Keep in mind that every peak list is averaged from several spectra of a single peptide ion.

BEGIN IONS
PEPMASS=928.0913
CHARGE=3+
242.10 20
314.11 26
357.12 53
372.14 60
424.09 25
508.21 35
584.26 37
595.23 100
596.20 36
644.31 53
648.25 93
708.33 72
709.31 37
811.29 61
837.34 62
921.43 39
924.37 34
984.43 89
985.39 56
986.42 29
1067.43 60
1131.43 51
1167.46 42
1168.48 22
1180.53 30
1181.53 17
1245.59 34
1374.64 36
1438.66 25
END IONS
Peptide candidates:
1) MM(+15.99)AANLYIDQIEELM(+15.99)FELSM(+15.99)WR, probability 0.45
2) M(+15.99)MAANLYIDQIEELM(+15.99)FELSM(+15.99)WR, probability 0.40
3) MM(+15.99)AANLYIDQIEELM(+15.99)FELSMW(+15.99)R, probability 0.05
The site of the modification is ambiguous.
Source protein: Phosphoenolpyruvate carboxylase 1 (PEP1, P04711)
Annotation (first sequence): 595.23 [y4], 648.25 [b6], 984.43 [y7], 708.33 [y5], 837.34 [y6], 811.29 [b7], 985.39 [y7 13C], 1131.43 [y8], 1167.46 [b10], 709.31 [y5 13C], 584.26 [b10²⁺], 596.20 [y4 13C], 508.21 [y3], 924.37 [b8], 1168.48 [b10 13C]

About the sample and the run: The material is from Zea mays. Fragmentation type: HCD. MS2 resolution: low (0.5 m/z tolerance).